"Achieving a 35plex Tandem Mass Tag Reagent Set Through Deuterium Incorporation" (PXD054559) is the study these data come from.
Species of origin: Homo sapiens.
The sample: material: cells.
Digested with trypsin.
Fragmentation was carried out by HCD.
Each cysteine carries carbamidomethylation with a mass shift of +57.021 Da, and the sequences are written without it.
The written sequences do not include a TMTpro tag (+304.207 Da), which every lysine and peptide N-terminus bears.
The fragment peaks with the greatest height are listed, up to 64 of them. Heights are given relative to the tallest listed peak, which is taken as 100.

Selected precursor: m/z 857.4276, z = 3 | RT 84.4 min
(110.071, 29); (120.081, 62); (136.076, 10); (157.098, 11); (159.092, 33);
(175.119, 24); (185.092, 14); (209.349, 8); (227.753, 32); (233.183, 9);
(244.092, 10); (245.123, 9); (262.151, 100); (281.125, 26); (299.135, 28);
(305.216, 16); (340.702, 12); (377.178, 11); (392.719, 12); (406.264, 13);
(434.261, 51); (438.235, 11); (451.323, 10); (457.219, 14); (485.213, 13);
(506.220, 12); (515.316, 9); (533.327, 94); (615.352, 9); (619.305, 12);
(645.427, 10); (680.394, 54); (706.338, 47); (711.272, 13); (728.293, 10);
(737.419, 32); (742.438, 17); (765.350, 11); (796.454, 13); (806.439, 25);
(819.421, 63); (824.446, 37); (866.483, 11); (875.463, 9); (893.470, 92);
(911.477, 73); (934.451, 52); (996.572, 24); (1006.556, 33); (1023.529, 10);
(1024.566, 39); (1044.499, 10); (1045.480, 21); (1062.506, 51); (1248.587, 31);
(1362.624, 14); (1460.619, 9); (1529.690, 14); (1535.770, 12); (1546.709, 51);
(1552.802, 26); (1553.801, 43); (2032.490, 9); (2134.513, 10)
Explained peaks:
175.119  y1
262.151  y2
377.178  y3
506.220  y4
619.305  y5
706.338  y6
819.421  y7
934.451  y8
1062.506  y9
1248.587  y10
1362.624  y11
1546.709  y13
434.261  b1
533.327  b2
680.394  b3
737.419  b4
824.446  b5
911.477  b6
1024.566  b7
245.123  y2-NH3
1044.499  y9-H2O
1045.480  y9-NH3
1529.690  y13-NH3
765.350  y13-NH3++
515.316  b2-H2O
806.439  b5-H2O
893.470  b6-H2O
1006.556  b7-H2O
406.264  a1
796.454  a5
996.572  a7
157.098  PS-CO internal
185.092  PS internal
244.092  QD internal
281.125  PSN-H2O internal
299.135  PSN internal
485.213  PSNW internal
120.081  immonium F
159.092  immonium W
305.216  cleaved tag
Call: EVFGSSLPSNWQDISLEDSR
Estimated confidence: confident
Elemental formula: C106[13C]7H173N27[15N]2O39 | Calculated monoisotopic mass: 2569.2621 Da | Share of listed intensity explained: 79% | Bonds covered: 18 of 19 | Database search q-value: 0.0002 | From protein: Large ribosomal subunit protein mL50 (MRPL50, Q8N5N7) | Protein positions: 76-95 | Neutral mass: 2569.261 Da